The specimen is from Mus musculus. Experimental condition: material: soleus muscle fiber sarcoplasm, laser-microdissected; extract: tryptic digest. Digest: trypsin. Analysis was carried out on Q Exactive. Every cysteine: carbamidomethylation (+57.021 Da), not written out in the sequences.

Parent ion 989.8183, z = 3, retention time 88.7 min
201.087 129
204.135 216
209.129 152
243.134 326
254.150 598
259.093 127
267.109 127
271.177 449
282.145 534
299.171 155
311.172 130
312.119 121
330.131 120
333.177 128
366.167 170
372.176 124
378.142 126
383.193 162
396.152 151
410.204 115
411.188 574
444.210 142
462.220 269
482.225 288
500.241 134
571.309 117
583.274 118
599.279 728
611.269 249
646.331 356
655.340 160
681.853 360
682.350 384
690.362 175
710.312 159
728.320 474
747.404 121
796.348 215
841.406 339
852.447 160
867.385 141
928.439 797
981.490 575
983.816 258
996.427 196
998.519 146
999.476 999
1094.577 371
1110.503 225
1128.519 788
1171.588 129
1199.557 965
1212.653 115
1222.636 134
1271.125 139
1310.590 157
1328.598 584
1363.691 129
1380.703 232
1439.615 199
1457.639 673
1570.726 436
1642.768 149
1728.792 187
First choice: no peptide assigned
Observed mass: 2966.433 Da